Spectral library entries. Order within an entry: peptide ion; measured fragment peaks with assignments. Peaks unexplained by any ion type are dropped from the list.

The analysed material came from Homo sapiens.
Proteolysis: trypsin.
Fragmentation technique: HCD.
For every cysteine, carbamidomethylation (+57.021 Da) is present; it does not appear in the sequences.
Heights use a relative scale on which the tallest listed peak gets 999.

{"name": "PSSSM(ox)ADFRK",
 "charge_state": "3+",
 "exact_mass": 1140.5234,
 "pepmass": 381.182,
 "productMz": [120.080, 129.102, 147.113, 157.097, 185.093, 225.646, 244.094, 262.106, 272.124, 303.216, 341.145, 359.156, 359.848, 392.198, 403.711, 435.711, 447.225, 450.282, 479.227, 490.743, 506.195, 522.743, 565.309, 618.341, 636.346],
 "ab": [131, 201, 147, 359, 203, 204, 241, 119, 129, 87, 287, 602, 557, 201, 318, 333, 286, 785, 297, 999, 85, 694, 706, 164, 736],
 "assignment": ["imm. F", "y(1)-H2O", "y(1)", "a(2)", "b(2)", "y(3) 2+", "internal SSS-H2O", "internal SSS", "b(3)", "y(2)", "b(4)-H2O", "b(4)", "parent-CH4SO 3+", "y(6) 2+", "y(7)-CH4SO 2+", "y(7) 2+", "y(8)-CH4SO 2+", "y(3)", "y(8) 2+", "y(9)-CH4SO 2+", "b(5)", "y(9) 2+", "y(4)", "y(5)-H2O", "y(5)"]}
Certainty: 99%

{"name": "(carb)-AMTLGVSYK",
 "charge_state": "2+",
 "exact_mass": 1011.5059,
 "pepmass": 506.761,
 "productMz": [129.102, 130.086, 136.076, 147.113, 218.096, 226.119, 244.129, 246.091, 270.182, 272.161, 292.166, 310.176, 329.128, 347.139, 371.230, 379.198, 397.208, 407.192, 496.278, 535.289, 553.299, 666.383, 749.421, 767.431],
 "ab": [599, 248, 369, 520, 161, 37, 91, 577, 28, 221, 47, 327, 102, 125, 41, 48, 643, 32, 100, 36, 601, 381, 70, 999],
 "assignment": ["y(1)-H2O", "y(1)-NH3", "imm. Y", "y(1)", "a(2)", "internal GVS-H2O", "internal GVS", "b(2)", "internal LGV", "internal TLG", "y(2)-H2O", "y(2)", "b(3)-H2O", "b(3)", "internal TLGV", "y(3)-H2O", "y(3)", "internal GVSY", "y(4)", "y(5)-H2O", "y(5)", "y(6)", "y(7)-H2O", "y(7)"]}
Certainty: 99%

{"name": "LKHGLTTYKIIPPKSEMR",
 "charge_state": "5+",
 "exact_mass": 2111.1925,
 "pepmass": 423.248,
 "productMz": [110.072, 136.076, 175.120, 242.186, 275.180, 282.149, 306.160, 323.209, 325.668, 325.704, 374.195, 385.905, 435.204, 436.265, 448.755, 449.252, 457.760, 479.264, 521.807, 521.959, 522.235, 522.308, 539.285, 578.350, 578.851, 632.321, 650.329, 747.384, 844.436, 896.508, 914.514],
 "ab": [343, 636, 329, 188, 92, 201, 603, 249, 71, 64, 647, 96, 188, 89, 84, 181, 257, 231, 431, 64, 918, 514, 87, 290, 396, 76, 330, 999, 412, 71, 200],
 "assignment": ["imm. H", "imm. Y", "y(1)", "b(2)", "b(5) 2+", "y(7) 3+", "y(2)", "internal PPK", "y(5) 2+", "b(6) 2+", "y(6) 2+", "b(10) 3+", "y(3)", "b(4)", "b(8)-H2O 2+", "b(8)-NH3 2+", "b(8) 2+", "y(8) 2+", "b(9) 2+", "y(13) 3+", "y(4)", "b(9) 2+ iso1", "internal PPKSE", "b(10) 2+", "b(10) 2+ iso1", "y(5)-H2O", "y(5)", "y(6)", "y(7)", "b(8)-H2O", "b(8)"]}
Certainty: 98%